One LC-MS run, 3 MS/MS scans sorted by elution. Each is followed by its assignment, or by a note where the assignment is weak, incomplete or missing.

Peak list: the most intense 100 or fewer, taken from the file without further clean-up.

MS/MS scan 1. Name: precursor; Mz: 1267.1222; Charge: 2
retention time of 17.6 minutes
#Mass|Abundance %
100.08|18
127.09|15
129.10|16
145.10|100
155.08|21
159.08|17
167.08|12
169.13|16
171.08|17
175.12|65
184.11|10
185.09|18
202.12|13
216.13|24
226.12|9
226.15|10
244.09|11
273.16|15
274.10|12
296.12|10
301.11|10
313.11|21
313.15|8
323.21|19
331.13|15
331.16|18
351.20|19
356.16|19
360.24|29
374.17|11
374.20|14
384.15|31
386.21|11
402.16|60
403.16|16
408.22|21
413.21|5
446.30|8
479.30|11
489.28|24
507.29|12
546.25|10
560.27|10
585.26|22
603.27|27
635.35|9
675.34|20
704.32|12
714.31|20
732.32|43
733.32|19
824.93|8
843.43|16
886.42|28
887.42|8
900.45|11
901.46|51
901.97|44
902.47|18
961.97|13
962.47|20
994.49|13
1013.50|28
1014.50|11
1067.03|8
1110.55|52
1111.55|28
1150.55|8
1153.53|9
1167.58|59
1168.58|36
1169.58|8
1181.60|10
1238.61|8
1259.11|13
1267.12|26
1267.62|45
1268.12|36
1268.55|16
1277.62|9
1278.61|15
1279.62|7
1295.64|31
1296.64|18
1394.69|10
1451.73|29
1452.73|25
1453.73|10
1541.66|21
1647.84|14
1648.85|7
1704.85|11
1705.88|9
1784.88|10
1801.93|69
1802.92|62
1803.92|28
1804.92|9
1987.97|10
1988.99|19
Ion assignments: none
Interpretation: unassigned

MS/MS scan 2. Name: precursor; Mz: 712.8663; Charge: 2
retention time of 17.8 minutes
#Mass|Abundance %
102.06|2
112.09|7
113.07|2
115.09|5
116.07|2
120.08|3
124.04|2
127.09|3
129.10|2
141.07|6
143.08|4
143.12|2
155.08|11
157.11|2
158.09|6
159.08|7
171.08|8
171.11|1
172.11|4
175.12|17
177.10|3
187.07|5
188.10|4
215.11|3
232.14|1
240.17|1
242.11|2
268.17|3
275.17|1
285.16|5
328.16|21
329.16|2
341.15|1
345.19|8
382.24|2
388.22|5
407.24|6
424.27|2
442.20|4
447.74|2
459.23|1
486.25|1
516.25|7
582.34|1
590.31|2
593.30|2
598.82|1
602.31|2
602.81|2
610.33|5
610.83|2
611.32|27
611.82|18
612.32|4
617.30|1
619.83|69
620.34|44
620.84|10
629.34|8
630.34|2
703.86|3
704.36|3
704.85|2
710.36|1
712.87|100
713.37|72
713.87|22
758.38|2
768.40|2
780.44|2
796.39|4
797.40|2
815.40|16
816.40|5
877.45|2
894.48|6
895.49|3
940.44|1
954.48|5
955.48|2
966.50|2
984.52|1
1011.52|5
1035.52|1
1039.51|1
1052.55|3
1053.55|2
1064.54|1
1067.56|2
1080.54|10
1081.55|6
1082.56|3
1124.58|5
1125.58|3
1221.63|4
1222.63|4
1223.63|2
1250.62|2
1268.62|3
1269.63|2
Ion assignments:
- 175.12: y(1)
- 232.14: y(2)
- 345.19: y(3)
- 459.23: y(4)
- 516.25: y(5)
- 629.34: y(6)
- 758.38: y(7)
- 815.40: y(8)
- 486.25: y(9)^2+
- 619.83: y(12)^2+
- 187.07: b(2)
- 341.15: b(4)
- 610.33: b(6)
- 796.39: b(8)
- 966.50: b(10)
- 1080.54: b(11)
- 1250.62: b(13)
- 157.11: y(1)-H2O
- 158.09: y(1)-NH3
- 215.11: y(2)-NH3
- 328.16: y(3)-NH3
- 442.20: y(4)-NH3
- 954.48: y(9)-NH3
- 1067.56: y(10)-NH3
- 1124.58: y(11)-NH3
- 1221.63: y(12)-NH3
- 611.32: y(12)-NH3^2+
- 593.30: b(6)-NH3
- 617.30: b(13)-NH3^2+
- 159.08: a(2)
- 582.34: a(6)
- 768.40: a(8)
- 1052.55: a(11)
- 703.86: p-H2O^2+
- 704.36: p-NH3^2+
- 712.87: p^2+
- 127.09: int PG-CO
- 143.08: int P(ox)G-CO
- 143.12: int GL-CO
- 155.08: int PG
- 171.08: int P(ox)G
- 171.11: int GL
- 268.17: int PGL
- 285.16: int IGN
- 424.27: int PGLR
- 102.06: Imm-E
- 112.09: Imm-R-NH3
- 329.16: y(3)-NH3 13C
- 611.82: y(12)-NH3^2+ 13C
- 612.32: y(12)-NH3^2+ 13C2
- 620.34: y(12)^2+ 13C
- 620.84: y(12)^2+ 13C2
- 630.34: y(6) 13C
- 704.85: p-NH3^2+ 13C
- 713.37: p^2+ 13C
- 713.87: p^2+ 13C2
- 797.40: b(8) 13C
- 816.40: y(8) 13C
- 955.48: y(9)-NH3 13C
- 1053.55: a(11) 13C
- 1081.55: b(11) 13C
- 1082.56: b(11) 13C2
- 1125.58: y(11)-NH3 13C
- 1222.63: y(12)-NH3 13C
- 1223.63: y(12)-NH3 13C2
Interpretation: GEPGLRGEIGNP(ox)GR (0.90)
Mods: oxidation on P12
Explained intensity: 87%
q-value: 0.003

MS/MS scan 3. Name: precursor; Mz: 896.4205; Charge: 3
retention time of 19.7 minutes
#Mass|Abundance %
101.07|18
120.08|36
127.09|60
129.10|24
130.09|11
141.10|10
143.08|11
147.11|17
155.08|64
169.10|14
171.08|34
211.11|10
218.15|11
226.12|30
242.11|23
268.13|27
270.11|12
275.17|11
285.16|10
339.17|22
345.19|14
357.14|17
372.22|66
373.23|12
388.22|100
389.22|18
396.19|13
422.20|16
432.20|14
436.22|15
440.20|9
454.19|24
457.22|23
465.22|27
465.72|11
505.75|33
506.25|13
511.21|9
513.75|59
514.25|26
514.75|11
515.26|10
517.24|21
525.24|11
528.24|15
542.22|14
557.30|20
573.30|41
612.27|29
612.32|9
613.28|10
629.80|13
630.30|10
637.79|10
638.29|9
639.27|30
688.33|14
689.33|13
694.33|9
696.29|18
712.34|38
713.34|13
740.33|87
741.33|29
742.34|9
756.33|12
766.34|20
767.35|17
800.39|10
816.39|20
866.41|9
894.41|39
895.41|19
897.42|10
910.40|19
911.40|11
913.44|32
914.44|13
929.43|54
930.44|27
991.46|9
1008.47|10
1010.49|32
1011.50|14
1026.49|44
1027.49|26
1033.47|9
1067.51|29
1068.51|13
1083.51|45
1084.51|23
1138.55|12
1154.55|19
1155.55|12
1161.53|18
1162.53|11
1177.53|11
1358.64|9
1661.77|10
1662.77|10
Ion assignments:
- 147.11: y(1)
- 218.15: y(2)
- 275.17: y(3)
- 388.22: y(4)
- 573.30: y(6)
- 688.33: y(7)
- 816.39: y(9)
- 929.43: y(10)
- 465.22: y(10)^2+
- 1026.49: y(11)
- 513.75: y(11)^2+
- 1083.51: y(12)
- 1154.55: y(13)
- 1358.64: y(15)
- 226.12: b(3)
- 740.33: b(8)
- 894.41: b(10)
- 991.46: b(11)
- 1161.53: b(13)
- 629.80: b(14)^2+
- 1661.77: b(19)
- 129.10: y(1)-H2O
- 130.09: y(1)-NH3
- 1008.47: y(11)-H2O
- 101.07: a(2)
- 712.34: a(8)
- 866.41: a(10)
- 127.09: int PG-CO
- 141.10: int AP-CO
- 143.08: int P(ox)G-CO
- 155.08: int PG
- 169.10: int AP
- 171.08: int P(ox)G
- 211.11: int PP(ox)
- 242.11: int QP(ox)
- 268.13: int GPP(ox)
- 270.11: int PGD
- 339.17: int P(ox)GPA
- 357.14: int P(ox)GAD
- 396.19: int P(ox)GPAG
- 422.20: int PGPP(ox)G
- 436.22: int PP(ox)GPA
- 454.19: int PP(ox)GAD
- 511.21: int PP(ox)GADG
- 542.22: int P(ox)GADGQ
- 612.27: int PGDRGE
- 120.08: Imm-F
- 389.22: y(4) 13C
- 465.72: y(10)^2+ 13C
- 514.25: y(11)^2+ 13C
- 514.75: y(11)^2+ 13C2
- 613.28: int PGDRGE 13C
- 630.30: b(14)^2+ 13C
- 713.34: a(8) 13C
- 741.33: b(8) 13C
- 742.34: b(8) 13C2
- 895.41: b(10) 13C
- 930.44: y(10) 13C
- 1027.49: y(11) 13C
- 1084.51: y(12) 13C
- 1155.55: y(13) 13C
- 1162.53: b(13) 13C
- 1662.77: b(19) 13C
Interpretation: GAPGDRGEPGPP(ox)GPAGFAGPP(ox)GADGQP(ox)GAK (0.65); alternatively none of these (0.35)

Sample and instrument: In terms of species, the sample is from Homo sapiens. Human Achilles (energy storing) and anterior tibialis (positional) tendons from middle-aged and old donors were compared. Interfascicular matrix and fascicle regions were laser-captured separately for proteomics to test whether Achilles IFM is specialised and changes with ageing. Sample conditions: material: anterior tibialis tendon; extract: fascicle (laser capture). Enzyme used for proteolysis: trypsin. MS instrument: Q Exactive.